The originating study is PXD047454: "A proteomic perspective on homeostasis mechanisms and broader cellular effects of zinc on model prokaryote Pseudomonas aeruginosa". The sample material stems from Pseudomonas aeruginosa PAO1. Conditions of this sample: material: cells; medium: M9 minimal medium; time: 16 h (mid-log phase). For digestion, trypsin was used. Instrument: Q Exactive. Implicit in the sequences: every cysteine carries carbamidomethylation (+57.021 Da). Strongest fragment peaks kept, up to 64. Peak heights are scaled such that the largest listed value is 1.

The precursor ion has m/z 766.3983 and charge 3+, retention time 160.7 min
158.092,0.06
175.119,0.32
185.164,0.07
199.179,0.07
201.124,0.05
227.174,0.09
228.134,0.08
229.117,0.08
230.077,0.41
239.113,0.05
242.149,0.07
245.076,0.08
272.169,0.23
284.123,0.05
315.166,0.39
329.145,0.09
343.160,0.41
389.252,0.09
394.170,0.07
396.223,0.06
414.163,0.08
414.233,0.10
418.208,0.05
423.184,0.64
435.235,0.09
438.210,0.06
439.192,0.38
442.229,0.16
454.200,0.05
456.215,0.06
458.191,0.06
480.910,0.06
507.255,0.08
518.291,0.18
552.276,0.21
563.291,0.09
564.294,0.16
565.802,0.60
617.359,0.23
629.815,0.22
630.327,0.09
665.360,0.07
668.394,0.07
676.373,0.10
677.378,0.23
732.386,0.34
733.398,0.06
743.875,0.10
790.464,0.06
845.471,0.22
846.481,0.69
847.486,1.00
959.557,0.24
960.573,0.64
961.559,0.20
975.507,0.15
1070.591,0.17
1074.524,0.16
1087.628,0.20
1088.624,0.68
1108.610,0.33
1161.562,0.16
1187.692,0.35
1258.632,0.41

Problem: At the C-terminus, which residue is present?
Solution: Arginine [R].

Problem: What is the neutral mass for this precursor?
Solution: With 1.00728 as the proton mass, (m/z − 1.00728) × 3 = 2296.173 Da.

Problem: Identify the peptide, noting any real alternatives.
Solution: QGGNVLLLDEPSNDLDVETLR
Confidence: 0.90

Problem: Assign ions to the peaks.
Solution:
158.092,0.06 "a2+"
175.119,0.32 "y1+"
185.164,0.07 "unassigned"
199.179,0.07 "unassigned"
201.124,0.05 "unassigned"
227.174,0.09 "unassigned"
228.134,0.08 "unassigned"
229.117,0.08 "unassigned"
230.077,0.41 "unassigned"
239.113,0.05 "unassigned"
242.149,0.07 "unassigned"
245.076,0.08 "unassigned"
272.169,0.23 "unassigned"
284.123,0.05 "unassigned"
315.166,0.39 "unassigned"
329.145,0.09 "unassigned"
343.160,0.41 "NDL internal"
389.252,0.09 "y3+"
394.170,0.07 "unassigned"
396.223,0.06 "unassigned"
414.163,0.08 "PSND internal"
414.233,0.10 "y7-H2O++"
418.208,0.05 "unassigned"
423.184,0.64 "unassigned"
435.235,0.09 "unassigned"
438.210,0.06 "b5-H2O+"
439.192,0.38 "b5-NH3+"
442.229,0.16 "unassigned"
454.200,0.05 "unassigned"
456.215,0.06 "b5+"
458.191,0.06 "unassigned"
480.910,0.06 "unassigned"
507.255,0.08 "unassigned"
518.291,0.18 "y4+"
552.276,0.21 "b6-NH3+"
563.291,0.09 "unassigned"
564.294,0.16 "unassigned"
565.802,0.60 "unassigned"
617.359,0.23 "y5+"
629.815,0.22 "y11++"
630.327,0.09 "unassigned"
665.360,0.07 "b7-NH3+"
668.394,0.07 "unassigned"
676.373,0.10 "unassigned"
677.378,0.23 "unassigned"
732.386,0.34 "y6+"
733.398,0.06 "unassigned"
743.875,0.10 "unassigned"
790.464,0.06 "unassigned"
845.471,0.22 "y7+"
846.481,0.69 "unassigned"
847.486,1.00 "unassigned"
959.557,0.24 "unassigned"
960.573,0.64 "unassigned"
961.559,0.20 "unassigned"
975.507,0.15 "unassigned"
1070.591,0.17 "unassigned"
1074.524,0.16 "y9+"
1087.628,0.20 "unassigned"
1088.624,0.68 "unassigned"
1108.610,0.33 "unassigned"
1161.562,0.16 "y10+"
1187.692,0.35 "unassigned"
1258.632,0.41 "y11+"

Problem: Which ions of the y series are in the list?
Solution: y1, y3, y4, y5, y6, y7, y9, y10 and y11.